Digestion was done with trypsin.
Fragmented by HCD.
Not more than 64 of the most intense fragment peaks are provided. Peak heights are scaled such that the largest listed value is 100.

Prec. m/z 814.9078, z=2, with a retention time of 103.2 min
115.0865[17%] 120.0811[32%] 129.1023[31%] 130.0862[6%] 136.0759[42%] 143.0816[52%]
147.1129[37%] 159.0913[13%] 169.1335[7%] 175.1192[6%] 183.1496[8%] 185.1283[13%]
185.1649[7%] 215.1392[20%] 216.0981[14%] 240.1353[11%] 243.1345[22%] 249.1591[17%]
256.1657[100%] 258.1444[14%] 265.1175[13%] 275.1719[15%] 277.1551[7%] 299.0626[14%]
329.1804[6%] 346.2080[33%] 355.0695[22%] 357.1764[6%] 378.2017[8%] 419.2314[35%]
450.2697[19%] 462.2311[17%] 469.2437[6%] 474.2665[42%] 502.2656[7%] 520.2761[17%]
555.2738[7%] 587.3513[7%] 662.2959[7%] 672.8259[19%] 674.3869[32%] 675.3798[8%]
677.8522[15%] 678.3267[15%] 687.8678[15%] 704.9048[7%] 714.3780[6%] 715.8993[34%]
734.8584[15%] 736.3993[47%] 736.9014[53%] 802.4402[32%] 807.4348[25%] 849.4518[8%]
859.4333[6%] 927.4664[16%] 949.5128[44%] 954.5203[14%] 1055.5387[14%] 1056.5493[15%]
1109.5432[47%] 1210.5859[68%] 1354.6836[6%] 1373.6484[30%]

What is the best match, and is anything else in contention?
[Carbamyl]-VLYTC[Carbamidomethyl]FQSIQAQK
Conf.: 99%

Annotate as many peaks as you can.
- 256.1657: b2
- 1210.5859: y10
- 143.0816: b1
- 1109.5432: y9
- 949.5128: y8
- 474.2665: y4
- 136.0759: immonium Y
- 147.1129: y1
- 419.2314: b3
- 346.2080: y3
- 120.0811: immonium F
- 674.3869: y6
- 802.4402: y7
- 129.1023: y1-H2O
- 1373.6484: y11
- 249.1591: int. LY-CO
- 115.0865: a1
- 520.2761: b4
- 734.8584: y12-H2O²⁺
- 275.1719: y2
- 678.3267: y11-H2O²⁺
- 216.0981: int. QS
- 258.1444: y2-NH3
- 265.1175: int. YT
- 378.2017: int. LYT
- 277.1551: int. LY
- 587.3513: y5
- 555.2738: y9²⁺
- 502.2656: b4-H2O
- 662.2959: b5-H2O
- 329.1804: y3-NH3
- 130.0862: y1-NH3

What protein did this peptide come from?
Lys-63-specific deubiquitinase BRCC36 (BRCC3, P46736), residues 168 to 180.

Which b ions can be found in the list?
b1, b2, b3 and b4.

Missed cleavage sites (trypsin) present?
There are none.